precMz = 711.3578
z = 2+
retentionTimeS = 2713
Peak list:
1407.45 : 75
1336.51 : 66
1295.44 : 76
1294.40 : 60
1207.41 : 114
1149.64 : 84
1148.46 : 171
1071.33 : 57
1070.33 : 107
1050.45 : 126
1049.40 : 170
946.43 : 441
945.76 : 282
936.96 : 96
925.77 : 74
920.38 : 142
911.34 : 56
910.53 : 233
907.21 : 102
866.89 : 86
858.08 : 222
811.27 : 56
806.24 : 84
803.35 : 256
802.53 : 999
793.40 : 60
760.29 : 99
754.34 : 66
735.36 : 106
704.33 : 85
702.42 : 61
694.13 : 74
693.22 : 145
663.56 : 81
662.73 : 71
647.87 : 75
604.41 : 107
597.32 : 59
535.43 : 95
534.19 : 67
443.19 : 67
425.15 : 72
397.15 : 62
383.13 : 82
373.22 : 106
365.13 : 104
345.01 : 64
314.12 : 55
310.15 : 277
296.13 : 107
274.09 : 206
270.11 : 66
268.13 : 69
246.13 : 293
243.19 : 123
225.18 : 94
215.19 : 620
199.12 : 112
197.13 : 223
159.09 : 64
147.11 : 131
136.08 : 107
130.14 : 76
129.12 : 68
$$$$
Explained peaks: 147.11 (y1 +K), 735.36 (y7), 806.24 (y8 +A), 920.38 (y9 +N), 1049.40 (y10 +E), 1148.46 (y11 +V), 274.09 (b2 +C[Carbamidomethyl]L), 373.22 (b3 +V), 129.12 (y1-H2O), 130.14 (y1-NH3), 345.01 (a3), 246.13 (y2 or a2), 702.42 (p-H2O++), 1050.45 (y10 isotope), 1149.64 (y11 isotope)
Proposed peptide: C[Carbamidomethyl]LVENAGDVAFVK
Chance of being right: 0.90
Alternative assignments: none close
PTMs: carbamidomethylation on C1; Formula: C62H100N16O20S; Precursor mass error: -0.7 ppm; Share of listed intensity explained: 22%; Bonds covered: 6 of 12; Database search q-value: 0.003; Organism: Sus scrofa

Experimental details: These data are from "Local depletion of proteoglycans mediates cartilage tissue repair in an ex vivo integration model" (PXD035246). The sample is from Sus scrofa domesticus. Sample conditions: material: articular cartilage explant; medium: SILAC DMEM with 10% dialyzed FBS, heavy arginine and lysine. Peptides were generated by digestion with trypsin. Mass spectrometer Orbitrap Fusion Lumos, fragmentation HCD. MS2 resolution: low (0.5 m/z tolerance).